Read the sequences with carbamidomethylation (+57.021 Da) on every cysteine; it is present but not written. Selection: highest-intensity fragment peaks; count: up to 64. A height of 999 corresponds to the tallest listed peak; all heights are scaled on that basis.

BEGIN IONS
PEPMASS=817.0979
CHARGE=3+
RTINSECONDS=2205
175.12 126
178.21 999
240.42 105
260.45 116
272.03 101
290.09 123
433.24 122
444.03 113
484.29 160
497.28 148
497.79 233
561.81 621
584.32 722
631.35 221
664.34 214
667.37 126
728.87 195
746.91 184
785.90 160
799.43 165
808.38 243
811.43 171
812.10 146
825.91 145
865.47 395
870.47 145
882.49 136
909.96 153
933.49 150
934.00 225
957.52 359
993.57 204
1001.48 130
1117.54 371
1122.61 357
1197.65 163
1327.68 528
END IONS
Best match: VRVEFPHKEPLCSASKPGAPSR, confident
Modified residues: only the fixed ones
Chemical formula: C107H173N33O31S
Calculated monoisotopic mass: 2448.2696 Da
Precursor mass error: +0.9 ppm
Matched intensity: 66%
Neutral mass: 2448.272 Da
Ions assigned:
175.12,y(1)
584.32,y(6)
799.43,y(8)
870.47,y(9)
957.52,y(10)
1117.54,y(11)
1327.68,y(13)
664.34,y(13)^2
728.87,y(14)^2
909.96,y(17)^2
484.29,b(4)
631.35,b(5)
865.47,b(7)
433.24,b(7)^2
993.57,b(8)
497.28,b(8)^2
1122.61,b(9)
561.81,b(9)^2
825.91,b(14)^2
933.49,b(16)^2
811.43,precursor-NH3^3
934.00,b(16)^2 isotope

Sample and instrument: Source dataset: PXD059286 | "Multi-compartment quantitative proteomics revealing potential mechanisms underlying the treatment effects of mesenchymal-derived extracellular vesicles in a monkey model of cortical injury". The sample originates from Macaca mulatta. The sample: material: depleted plasma; health: cortical injury of primary motor cortex; time: 14 days after injury (before second infusion). Proteolysis: trypsin. Instrument: Orbitrap Fusion Lumos; fragmentation: HCD.